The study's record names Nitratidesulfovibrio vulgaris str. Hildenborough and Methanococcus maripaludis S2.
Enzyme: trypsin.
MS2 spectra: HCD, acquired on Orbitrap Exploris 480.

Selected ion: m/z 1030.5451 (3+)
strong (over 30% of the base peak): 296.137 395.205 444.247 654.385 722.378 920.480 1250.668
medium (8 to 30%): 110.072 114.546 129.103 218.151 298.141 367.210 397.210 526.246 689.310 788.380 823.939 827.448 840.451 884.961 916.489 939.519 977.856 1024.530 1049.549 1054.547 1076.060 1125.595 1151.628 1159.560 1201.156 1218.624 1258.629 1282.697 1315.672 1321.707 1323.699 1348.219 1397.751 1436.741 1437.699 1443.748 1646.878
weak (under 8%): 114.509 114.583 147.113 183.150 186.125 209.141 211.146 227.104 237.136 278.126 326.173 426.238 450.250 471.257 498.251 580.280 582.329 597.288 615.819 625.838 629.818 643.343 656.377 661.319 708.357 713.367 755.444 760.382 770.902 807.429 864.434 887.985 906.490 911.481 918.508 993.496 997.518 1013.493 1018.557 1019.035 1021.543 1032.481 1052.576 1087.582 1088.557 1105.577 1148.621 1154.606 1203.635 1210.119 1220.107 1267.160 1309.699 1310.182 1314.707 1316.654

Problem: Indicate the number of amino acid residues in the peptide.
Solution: Number of residues: 29.

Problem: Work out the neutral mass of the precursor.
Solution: Computed: 3088.613 Da. Method: (m/z − 1.00728) × 3.

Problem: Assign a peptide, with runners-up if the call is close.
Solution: TGHVMYVKDQVGKPLDAPVDVGEPIPEAK
Match probability: 99%

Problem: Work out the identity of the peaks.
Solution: 110.072: Imm-H | 129.103: y1-H2O | 147.113: y1 | 183.150: int. PL-CO | 186.125: int. GK | 209.141: int. HV-CO | 211.146: int. PL | 218.151: y2 | 227.104: int. EP | 237.136: int. HV | 278.126: b3-H2O | 296.137: b3 | 298.141: int. PEA | 326.173: int. PLD | 367.210: a4 | 395.205: b4 | 397.210: int. PLDA | 426.238: y4-H2O | 444.247: y4 | 471.257: int. VKDQ | 498.251: a5 | 526.246: b5 | 580.280: b10 2+ | 597.288: int. PVDVGE | 625.838: y12 2+ | 629.818: b11 2+ | 654.385: y6 | 661.319: a6 | 689.310: b6 | 713.367: b13-H2O 2+ | 722.378: b13 2+ | 760.382: a7 | 770.902: b14 2+ | 788.380: b7 | 823.939: y16 2+ | 827.448: b15 2+ | 840.451: y8 | 884.961: b16 2+ | 887.985: y17 2+ | 911.481: b17-H2O 2+ | 916.489: y18 2+ | 920.480: b17 2+ | 939.519: y9 | 977.856: y27 3+ | 1013.493: b9-H2O | 1021.543: y20-NH3 2+ | 1024.530: precursor-H2O 3+ | 1054.547: y10 | 1076.060: b20 2+ | 1087.582: y21 2+ | 1125.595: b21 2+ | 1151.628: y22 2+ | 1159.560: b10 | 1201.156: y23 2+ | 1210.119: b23-NH3 2+ | 1218.624: b23 2+ | 1250.668: y12 | 1258.629: b11 | 1267.160: b24 2+ | 1282.697: y24 2+ | 1321.707: y13 | 1323.699: b25 2+ | 1348.219: y25 2+ | 1397.751: y26 2+ | 1436.741: y14 | 1443.748: b13 | 1646.878: y16